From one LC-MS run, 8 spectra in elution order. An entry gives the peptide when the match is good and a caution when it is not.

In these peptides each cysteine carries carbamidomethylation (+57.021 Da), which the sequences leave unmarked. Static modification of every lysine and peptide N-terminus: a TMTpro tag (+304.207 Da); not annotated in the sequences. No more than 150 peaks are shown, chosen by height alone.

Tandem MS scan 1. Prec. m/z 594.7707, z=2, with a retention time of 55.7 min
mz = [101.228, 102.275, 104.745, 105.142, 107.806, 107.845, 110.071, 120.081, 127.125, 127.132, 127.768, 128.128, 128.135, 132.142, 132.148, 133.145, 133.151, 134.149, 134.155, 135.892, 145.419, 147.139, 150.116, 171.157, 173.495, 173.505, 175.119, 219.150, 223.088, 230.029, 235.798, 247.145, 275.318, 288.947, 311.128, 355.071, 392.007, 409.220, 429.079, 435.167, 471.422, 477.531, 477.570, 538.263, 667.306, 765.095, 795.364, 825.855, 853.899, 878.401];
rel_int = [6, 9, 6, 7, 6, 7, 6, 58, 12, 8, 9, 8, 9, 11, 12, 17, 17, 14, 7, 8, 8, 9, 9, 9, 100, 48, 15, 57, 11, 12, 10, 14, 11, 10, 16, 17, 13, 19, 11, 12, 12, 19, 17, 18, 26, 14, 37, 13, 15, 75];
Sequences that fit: no reliable match

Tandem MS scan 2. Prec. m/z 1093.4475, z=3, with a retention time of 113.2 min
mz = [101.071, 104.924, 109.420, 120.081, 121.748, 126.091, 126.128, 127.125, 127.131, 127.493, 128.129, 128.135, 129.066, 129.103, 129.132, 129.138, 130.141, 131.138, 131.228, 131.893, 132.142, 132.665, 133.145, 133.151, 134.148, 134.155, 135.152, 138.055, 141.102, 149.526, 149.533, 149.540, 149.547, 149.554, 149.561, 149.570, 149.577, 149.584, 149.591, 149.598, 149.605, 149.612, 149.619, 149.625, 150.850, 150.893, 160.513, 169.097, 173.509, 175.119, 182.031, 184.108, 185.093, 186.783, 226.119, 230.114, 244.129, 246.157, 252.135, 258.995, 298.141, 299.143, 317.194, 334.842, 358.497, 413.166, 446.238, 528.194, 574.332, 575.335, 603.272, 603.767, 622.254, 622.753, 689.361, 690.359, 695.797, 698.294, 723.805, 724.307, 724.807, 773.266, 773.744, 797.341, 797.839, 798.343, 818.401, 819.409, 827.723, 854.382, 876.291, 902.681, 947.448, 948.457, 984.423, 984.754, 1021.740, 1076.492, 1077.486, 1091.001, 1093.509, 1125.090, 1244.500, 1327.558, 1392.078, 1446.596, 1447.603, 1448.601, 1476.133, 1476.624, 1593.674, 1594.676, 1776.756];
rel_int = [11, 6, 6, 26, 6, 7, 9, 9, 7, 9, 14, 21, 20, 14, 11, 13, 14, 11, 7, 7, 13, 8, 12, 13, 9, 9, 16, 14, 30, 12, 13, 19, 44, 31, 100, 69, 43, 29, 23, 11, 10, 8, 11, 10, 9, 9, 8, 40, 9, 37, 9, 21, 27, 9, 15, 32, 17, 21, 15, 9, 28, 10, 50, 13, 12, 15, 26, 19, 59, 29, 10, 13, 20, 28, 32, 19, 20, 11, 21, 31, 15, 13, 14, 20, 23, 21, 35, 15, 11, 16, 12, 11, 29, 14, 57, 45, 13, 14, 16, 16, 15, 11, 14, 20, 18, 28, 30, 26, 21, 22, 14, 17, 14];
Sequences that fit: no confident match

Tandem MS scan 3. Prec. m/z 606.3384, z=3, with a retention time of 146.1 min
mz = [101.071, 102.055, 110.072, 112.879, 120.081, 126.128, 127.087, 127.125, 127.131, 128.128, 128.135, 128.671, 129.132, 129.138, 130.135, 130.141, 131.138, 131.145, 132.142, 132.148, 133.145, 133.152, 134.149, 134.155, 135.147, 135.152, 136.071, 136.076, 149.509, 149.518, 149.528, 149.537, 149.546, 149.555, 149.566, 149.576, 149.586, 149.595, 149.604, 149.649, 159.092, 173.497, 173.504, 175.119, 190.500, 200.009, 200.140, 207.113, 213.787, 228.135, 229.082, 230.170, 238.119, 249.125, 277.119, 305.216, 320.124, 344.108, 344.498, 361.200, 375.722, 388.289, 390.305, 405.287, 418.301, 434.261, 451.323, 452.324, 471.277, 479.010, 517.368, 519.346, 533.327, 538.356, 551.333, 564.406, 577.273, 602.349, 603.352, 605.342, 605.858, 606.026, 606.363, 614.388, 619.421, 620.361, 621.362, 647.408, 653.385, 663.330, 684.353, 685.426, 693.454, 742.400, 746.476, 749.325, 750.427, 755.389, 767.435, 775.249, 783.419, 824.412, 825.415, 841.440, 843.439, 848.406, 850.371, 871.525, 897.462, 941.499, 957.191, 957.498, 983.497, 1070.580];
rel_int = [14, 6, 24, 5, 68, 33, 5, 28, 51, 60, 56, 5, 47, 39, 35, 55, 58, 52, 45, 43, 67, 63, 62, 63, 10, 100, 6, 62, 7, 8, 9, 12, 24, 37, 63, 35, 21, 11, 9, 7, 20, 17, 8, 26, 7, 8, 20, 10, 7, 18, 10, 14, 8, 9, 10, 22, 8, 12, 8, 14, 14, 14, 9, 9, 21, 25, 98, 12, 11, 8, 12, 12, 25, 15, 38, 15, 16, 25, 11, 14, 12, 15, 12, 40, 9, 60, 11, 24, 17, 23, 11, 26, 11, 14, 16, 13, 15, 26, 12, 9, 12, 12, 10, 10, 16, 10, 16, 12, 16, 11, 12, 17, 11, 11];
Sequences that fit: none found

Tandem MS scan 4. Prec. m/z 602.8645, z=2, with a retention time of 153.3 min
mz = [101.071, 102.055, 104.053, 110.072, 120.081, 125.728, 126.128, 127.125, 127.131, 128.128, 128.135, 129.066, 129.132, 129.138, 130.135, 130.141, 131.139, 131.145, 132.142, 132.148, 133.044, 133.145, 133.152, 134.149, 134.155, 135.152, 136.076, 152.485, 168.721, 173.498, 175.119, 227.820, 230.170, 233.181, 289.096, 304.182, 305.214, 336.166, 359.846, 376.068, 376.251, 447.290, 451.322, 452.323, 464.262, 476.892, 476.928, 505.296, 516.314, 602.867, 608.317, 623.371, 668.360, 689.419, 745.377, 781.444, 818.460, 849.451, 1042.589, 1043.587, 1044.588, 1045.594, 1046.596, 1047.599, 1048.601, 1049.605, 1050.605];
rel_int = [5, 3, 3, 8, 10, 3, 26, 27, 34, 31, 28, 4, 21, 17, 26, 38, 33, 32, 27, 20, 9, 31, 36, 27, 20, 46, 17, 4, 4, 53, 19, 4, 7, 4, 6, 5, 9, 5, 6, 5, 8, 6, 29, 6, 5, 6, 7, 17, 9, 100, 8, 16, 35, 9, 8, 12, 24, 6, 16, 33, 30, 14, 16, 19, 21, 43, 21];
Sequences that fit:
1. AALEELVR | 75%
Peak labels: 102.06 (E immonium), 126.13 (reporter ion), 127.13 (reporter ion), 127.13 (reporter ion), 128.13 (reporter ion), 128.14 (reporter ion), 129.13 (reporter ion), 129.14 (reporter ion), 130.14 (reporter ion), 130.14 (reporter ion), 131.14 (reporter ion), 131.15 (reporter ion), 132.14 (reporter ion), 132.15 (reporter ion), 133.15 (reporter ion), 133.15 (reporter ion), 134.15 (reporter ion), 134.16 (reporter ion), 135.15 (reporter ion), 175.12 (y1), 305.21 (tag ion), 376.25 (b1), 447.29 (b2), 516.31 (y4), 602.87 (prec++), 689.42 (b4), 818.46 (b5)

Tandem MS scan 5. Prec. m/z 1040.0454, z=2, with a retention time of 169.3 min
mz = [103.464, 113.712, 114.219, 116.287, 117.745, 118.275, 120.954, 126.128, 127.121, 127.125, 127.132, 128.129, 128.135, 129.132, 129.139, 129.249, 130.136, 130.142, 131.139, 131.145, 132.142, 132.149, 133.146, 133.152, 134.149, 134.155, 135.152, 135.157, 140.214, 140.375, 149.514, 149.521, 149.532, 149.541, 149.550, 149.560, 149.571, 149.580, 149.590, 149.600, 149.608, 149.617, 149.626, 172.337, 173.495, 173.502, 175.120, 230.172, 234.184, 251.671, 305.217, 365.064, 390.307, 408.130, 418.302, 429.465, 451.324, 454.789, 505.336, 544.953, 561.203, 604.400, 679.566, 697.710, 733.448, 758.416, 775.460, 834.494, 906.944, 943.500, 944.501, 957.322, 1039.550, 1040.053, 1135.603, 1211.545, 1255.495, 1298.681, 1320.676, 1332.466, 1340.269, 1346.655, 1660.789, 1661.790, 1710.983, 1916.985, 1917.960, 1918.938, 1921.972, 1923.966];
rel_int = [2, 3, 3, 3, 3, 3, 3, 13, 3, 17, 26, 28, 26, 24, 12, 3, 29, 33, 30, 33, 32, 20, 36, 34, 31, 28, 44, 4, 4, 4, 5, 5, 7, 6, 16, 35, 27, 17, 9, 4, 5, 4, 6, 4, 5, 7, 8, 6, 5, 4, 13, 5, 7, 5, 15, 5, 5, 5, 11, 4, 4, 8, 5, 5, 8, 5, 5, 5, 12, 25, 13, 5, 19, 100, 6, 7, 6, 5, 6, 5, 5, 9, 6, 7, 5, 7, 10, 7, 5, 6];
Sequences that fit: unassigned

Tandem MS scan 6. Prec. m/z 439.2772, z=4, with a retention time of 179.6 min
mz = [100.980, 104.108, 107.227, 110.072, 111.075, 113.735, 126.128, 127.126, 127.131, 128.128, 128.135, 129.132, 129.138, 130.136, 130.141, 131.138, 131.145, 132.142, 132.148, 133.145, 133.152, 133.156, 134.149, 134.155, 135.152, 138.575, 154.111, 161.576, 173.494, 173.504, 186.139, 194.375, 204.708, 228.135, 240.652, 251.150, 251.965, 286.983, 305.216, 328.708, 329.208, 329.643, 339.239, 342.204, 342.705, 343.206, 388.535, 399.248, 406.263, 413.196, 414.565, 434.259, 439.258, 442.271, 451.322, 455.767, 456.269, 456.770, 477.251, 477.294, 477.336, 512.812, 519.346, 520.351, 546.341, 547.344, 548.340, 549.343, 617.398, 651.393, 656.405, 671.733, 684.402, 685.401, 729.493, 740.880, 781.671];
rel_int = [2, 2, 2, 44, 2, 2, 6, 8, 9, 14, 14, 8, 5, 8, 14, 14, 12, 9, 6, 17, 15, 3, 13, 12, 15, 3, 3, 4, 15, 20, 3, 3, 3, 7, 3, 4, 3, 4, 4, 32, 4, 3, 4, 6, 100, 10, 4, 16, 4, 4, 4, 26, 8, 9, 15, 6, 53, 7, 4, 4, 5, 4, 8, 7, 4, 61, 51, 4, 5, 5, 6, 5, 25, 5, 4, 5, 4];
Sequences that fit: unidentified

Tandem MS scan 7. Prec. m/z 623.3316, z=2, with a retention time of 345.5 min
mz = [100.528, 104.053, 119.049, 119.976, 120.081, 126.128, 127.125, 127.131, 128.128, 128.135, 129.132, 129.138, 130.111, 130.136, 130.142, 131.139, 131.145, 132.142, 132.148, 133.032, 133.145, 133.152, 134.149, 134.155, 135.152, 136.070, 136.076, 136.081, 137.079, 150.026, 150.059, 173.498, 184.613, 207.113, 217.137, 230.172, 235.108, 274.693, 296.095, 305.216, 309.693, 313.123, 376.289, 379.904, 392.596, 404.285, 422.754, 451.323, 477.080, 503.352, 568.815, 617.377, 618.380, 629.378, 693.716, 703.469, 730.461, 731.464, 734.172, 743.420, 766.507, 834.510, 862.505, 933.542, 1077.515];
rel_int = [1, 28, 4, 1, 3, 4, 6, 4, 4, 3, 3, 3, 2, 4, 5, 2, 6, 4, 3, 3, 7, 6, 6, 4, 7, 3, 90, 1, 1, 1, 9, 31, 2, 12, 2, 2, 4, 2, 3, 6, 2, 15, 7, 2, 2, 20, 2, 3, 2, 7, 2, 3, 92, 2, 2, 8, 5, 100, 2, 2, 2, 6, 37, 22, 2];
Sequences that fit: unknown

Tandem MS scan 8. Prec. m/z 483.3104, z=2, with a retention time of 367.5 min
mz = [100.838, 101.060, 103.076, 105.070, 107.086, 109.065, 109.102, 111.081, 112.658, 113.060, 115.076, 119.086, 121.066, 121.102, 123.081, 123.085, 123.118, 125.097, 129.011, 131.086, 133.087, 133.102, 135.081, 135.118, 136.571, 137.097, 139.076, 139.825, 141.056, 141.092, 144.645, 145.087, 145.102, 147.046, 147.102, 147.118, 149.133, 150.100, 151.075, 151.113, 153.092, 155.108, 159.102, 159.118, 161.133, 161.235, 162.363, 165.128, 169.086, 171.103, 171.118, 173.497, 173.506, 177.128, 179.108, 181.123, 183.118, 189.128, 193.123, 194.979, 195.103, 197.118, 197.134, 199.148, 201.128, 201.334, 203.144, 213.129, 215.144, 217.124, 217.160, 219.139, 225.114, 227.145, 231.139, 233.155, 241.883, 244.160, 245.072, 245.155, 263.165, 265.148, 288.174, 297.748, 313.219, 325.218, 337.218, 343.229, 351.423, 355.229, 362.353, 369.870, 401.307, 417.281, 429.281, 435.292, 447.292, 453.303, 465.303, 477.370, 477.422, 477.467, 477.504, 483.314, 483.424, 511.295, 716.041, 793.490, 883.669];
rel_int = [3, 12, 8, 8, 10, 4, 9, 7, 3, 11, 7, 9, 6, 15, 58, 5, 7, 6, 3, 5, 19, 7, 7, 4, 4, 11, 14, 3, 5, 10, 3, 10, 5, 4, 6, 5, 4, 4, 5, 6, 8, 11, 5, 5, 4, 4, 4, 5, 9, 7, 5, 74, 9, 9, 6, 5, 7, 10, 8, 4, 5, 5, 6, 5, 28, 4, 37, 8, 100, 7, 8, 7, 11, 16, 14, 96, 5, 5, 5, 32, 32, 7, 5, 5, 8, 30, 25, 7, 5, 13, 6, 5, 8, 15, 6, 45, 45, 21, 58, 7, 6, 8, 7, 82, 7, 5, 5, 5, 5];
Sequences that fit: unassigned

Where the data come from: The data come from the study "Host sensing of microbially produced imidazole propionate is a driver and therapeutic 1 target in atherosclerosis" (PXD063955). Sample source (organism): Mus musculus. Proteins were subjected to digestion with trypsin. Spectra were acquired by HCD fragmentation; the instrument was Orbitrap Fusion.